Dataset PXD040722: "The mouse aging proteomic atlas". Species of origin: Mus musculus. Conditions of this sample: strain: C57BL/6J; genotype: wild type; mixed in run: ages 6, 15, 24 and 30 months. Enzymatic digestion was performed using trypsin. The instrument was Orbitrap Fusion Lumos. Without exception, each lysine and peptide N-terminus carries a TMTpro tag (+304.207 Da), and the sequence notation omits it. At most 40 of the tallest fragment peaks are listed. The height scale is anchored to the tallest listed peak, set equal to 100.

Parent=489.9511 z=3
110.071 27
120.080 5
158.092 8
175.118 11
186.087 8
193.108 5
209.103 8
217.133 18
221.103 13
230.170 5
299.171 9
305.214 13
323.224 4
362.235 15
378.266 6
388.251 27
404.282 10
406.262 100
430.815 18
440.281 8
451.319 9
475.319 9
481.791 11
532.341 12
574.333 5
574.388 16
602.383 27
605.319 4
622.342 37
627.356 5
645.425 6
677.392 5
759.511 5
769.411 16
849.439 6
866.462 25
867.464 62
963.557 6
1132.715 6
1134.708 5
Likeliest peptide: TPVPFGGPHVR
Chance of being right: 0.99
Modified residues: only the fixed ones | Molecular formula: C62[13C]7H107N17[15N]2O16 | Calculated monoisotopic mass: 1466.8319 Da | Precursor mass error: -0.3 ppm | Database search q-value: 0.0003 | Organism: Mus musculus | Residues whose order the peaks leave open: P2-V3, G6-V10
Fragment assignments: 110.071 = imm H; 120.080 = imm F; 158.092 = y1-NH3; 175.118 = y1; 305.214 = tag ion; 378.266 = a1; 406.262 = b1; 475.319 = a2; 574.388 = a3; 602.383 = b3; 605.319 = y6-NH3; 622.342 = y6; 769.411 = y7; 849.439 = y8-NH3; 866.462 = y8